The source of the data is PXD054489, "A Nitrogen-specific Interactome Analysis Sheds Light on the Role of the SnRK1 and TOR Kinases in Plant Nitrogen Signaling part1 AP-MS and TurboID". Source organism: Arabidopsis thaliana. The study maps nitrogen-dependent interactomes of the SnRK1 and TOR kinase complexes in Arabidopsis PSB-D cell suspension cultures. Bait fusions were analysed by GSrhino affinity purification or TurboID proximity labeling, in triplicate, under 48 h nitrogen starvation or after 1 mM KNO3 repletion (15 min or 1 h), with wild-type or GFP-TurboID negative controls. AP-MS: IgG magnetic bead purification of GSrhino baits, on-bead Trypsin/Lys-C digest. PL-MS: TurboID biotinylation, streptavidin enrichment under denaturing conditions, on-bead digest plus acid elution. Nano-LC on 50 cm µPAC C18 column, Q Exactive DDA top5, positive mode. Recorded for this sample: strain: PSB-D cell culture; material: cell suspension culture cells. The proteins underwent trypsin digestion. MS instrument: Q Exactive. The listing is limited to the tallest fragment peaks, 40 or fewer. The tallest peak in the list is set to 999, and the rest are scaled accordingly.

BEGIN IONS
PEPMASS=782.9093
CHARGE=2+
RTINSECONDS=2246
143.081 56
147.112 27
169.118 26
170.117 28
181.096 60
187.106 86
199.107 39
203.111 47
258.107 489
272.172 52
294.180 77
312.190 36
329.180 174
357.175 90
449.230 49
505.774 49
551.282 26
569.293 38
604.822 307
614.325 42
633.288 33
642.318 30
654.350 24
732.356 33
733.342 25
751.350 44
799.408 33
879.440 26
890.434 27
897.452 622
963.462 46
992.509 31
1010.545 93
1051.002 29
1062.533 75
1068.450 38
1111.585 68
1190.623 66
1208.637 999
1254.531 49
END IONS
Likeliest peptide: AADVPTLPWSGSHVK (confidence 99%)
Mods: none
Elemental formula: C71H109N19O21
Calculated mass: 1563.8045 Da
Error: -0.3 ppm
Cleavages seen: 8 of 14
Measured neutral mass: 1563.804 Da
Termini: one end was not made by the enzyme
Stretches of unproven order: P8-W9, S10-V14
Labelled peaks: 143.08 = b(2); 147.11 = y(1); 181.10 = int PT-H2O; 199.11 = int PT; 258.11 = b(3); 294.18 = int PTL-H2O; 312.19 = int PTL; 329.18 = a(4); 357.18 = b(4); 449.23 = y(8)^2; 505.77 = y(9)^2; 604.82 = y(11)^2; 614.33 = y(6); 654.35 = y(12)^2; 879.44 = y(8)-H2O; 897.45 = y(8); 1010.55 = y(9); 1111.59 = y(10); 1190.62 = y(11)-H2O; 1208.64 = y(11)